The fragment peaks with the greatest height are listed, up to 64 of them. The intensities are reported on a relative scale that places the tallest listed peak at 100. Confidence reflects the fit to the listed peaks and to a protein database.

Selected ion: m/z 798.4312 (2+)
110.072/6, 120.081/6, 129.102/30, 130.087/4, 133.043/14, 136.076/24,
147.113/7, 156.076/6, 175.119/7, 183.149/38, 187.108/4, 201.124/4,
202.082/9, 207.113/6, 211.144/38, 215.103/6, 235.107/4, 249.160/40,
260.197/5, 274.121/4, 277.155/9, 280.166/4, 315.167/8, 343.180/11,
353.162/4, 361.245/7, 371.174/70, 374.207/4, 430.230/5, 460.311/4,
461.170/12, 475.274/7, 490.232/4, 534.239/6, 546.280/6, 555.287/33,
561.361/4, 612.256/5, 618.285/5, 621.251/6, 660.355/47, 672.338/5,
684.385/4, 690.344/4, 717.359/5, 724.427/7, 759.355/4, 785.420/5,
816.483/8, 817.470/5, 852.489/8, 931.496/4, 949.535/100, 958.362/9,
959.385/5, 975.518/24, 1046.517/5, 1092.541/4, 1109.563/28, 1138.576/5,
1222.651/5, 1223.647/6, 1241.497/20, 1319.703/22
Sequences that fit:
  YIPLC[Carbamidomethyl]PGAYTVTIK - 99%
PTMs: carbamidomethylation on C5 | Elemental formula: C75H118N16O20S | Mass error: +3.1 ppm | Organism: Homo sapiens | Neutral mass: 1594.848 Da
Labelled peaks:
147.113 → y1
260.197 → y2
361.245 → y3
460.311 → y4
561.361 → y5
724.427 → y6
852.489 → y8
949.535 → y9
475.274 → y9++
1109.563 → y10
555.287 → y10++
1222.651 → y11
1319.703 → y12
660.355 → y12++
277.155 → b2
374.207 → b3
129.102 → y1-H2O
130.087 → y1-NH3
1092.541 → y10-NH3
546.280 → y10-H2O++
249.160 → a2
183.149 → int. IP-CO
201.124 → int. TV
207.113 → int. AY-CO
211.144 → int. IP
235.107 → int. AY
274.121 → int. LC[Carbamidomethyl]
371.174 → int. PLC[Carbamidomethyl]
490.232 → int. PGAYT
133.043 → imm(C(cam))
136.076 → imm(Y)
1223.647 → y11 isotope

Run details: Sample species: Homo sapiens. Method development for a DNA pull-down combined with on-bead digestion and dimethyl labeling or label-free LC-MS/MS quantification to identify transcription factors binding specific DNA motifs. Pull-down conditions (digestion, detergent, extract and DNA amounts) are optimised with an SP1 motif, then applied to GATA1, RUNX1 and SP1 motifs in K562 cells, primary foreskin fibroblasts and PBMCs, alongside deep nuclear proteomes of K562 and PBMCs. Fragmentation used: HCD.